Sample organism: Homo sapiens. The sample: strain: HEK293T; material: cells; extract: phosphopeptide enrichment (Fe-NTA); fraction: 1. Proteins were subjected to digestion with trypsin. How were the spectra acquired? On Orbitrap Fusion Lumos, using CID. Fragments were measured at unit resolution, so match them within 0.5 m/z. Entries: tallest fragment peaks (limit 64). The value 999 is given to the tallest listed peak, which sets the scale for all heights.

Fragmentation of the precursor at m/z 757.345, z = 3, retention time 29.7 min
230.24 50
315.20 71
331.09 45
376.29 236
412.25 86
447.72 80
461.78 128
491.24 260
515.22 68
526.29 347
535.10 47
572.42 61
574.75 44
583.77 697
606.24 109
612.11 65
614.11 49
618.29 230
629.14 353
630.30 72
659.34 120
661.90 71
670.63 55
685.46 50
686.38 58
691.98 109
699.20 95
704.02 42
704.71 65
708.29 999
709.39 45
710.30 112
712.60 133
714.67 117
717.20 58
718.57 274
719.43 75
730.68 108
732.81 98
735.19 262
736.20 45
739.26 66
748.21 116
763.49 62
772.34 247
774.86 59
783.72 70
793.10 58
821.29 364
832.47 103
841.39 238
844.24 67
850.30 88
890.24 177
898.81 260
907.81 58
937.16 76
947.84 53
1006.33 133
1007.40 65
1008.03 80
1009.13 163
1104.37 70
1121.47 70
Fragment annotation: y1 376.29, y2 491.24, y3 606.24, y4 735.19, y5 850.30, y7 1104.37, y12²⁺ 821.29, b2 515.22, b3 629.14, b3²⁺ 315.20, b5²⁺ 412.25, b6²⁺ 461.78, b7²⁺ 526.29, b8²⁺ 583.77, b13²⁺ 890.24, b14²⁺ 947.84, y4-H2O 717.20, y7-H3PO4 1006.33, y8-H3PO4 1121.47, y12-H3PO4²⁺ 772.34, b4-H2O 708.29, b9-H3PO4²⁺ 618.29, b10-H3PO4²⁺ 661.90, b12-H3PO4²⁺ 783.72, b13-H3PO4²⁺ 841.39, b14-H3PO4²⁺ 898.81, b3+i 630.30, y4+i 736.20, y7-H3PO4+i 1007.40
ID: [TMT6plex]-RENPPVEDS[Phospho]SDEDDK[TMT6plex]
Reliability: 85%
Could also be: [TMT6plex]-RENPPVEDSS[Phospho]DEDDK[TMT6plex] (confidence 10%)
Calculated mass: 2269.0153 Da | Bonds covered: 11 of 14 | Protein match: Dolichyl-diphosphooligosaccharide--protein glycosyltransferase subunit STT3B (STT3B, Q8TCJ2) | Order not shown by the fragments: R1-E2, S9-S10